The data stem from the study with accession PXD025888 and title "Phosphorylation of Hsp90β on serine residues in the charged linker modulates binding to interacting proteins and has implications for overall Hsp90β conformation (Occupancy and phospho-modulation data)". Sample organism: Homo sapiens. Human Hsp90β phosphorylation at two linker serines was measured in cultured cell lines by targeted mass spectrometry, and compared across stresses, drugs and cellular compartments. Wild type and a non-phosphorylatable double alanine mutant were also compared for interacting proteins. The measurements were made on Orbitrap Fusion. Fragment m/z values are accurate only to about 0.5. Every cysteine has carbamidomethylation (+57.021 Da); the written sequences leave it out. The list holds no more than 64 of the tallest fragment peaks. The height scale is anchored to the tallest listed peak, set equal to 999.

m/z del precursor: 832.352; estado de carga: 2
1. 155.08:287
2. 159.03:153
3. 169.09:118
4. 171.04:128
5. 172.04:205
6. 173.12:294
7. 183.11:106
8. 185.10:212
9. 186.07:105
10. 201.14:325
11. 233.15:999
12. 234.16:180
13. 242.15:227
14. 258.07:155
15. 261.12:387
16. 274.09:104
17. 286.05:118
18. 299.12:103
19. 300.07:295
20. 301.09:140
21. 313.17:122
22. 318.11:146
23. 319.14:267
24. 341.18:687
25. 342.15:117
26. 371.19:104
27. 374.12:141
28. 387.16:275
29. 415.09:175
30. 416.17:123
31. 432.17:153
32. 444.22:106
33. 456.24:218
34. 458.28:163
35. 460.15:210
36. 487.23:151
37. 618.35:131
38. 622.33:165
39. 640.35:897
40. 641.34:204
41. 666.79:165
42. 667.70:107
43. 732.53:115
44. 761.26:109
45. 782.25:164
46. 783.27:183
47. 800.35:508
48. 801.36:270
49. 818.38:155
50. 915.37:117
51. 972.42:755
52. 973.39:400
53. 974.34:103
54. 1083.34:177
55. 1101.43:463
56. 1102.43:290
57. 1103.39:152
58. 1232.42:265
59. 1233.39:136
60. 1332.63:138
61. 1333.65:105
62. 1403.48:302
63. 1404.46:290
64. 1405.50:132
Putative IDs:
* LFGNMEGDCPSDWK(+8.01) - 0.99
Modified residues: a heavy SILAC label on K14
Formula: C65[13C]6H102N16[15N]2O24S2
Monoisotopic mass: 1662.6898 Da
Bonds covered: 11 of 13
Species: Homo sapiens
Observed mass: 1662.689 Da
Residues the ladder does not order: L1-F2, P10-S11
Fragment annotation:
1. 155.08:287 "y1"
2. 159.03:153 "W immonium"
3. 169.09:118 "unknown"
4. 171.04:128 "unknown"
5. 172.04:205 "unknown"
6. 173.12:294 "unknown"
7. 183.11:106 "unknown"
8. 185.10:212 "unknown"
9. 186.07:105 "unknown"
10. 201.14:325 "unknown"
11. 233.15:999 "a2"
12. 234.16:180 "unknown"
13. 242.15:227 "unknown"
14. 258.07:155 "unknown"
15. 261.12:387 "b2"
16. 274.09:104 "unknown"
17. 286.05:118 "unknown"
18. 299.12:103 "unknown"
19. 300.07:295 "b3-H2O"
20. 301.09:140 "unknown"
21. 313.17:122 "unknown"
22. 318.11:146 "b3"
23. 319.14:267 "unknown"
24. 341.18:687 "y2"
25. 342.15:117 "unknown"
26. 371.19:104 "unknown"
27. 374.12:141 "unknown"
28. 387.16:275 "unknown"
29. 415.09:175 "b4-NH3"
30. 416.17:123 "unknown"
31. 432.17:153 "b4"
32. 444.22:106 "unknown"
33. 456.24:218 "y3"
34. 458.28:163 "y7(2+)"
35. 460.15:210 "unknown"
36. 487.23:151 "unknown"
37. 618.35:131 "unknown"
38. 622.33:165 "y5-H2O"
39. 640.35:897 "y5"
40. 641.34:204 "y5+i"
41. 666.79:165 "unknown"
42. 667.70:107 "unknown"
43. 732.53:115 "unknown"
44. 761.26:109 "unknown"
45. 782.25:164 "unknown"
46. 783.27:183 "y6-NH3"
47. 800.35:508 "y6"
48. 801.36:270 "y6+i"
49. 818.38:155 "unknown"
50. 915.37:117 "y7"
51. 972.42:755 "y8"
52. 973.39:400 "y8+i"
53. 974.34:103 "unknown"
54. 1083.34:177 "unknown"
55. 1101.43:463 "y9"
56. 1102.43:290 "y9+i"
57. 1103.39:152 "unknown"
58. 1232.42:265 "y10"
59. 1233.39:136 "y10+i"
60. 1332.63:138 "unknown"
61. 1333.65:105 "unknown"
62. 1403.48:302 "y12"
63. 1404.46:290 "y12+i"
64. 1405.50:132 "unknown"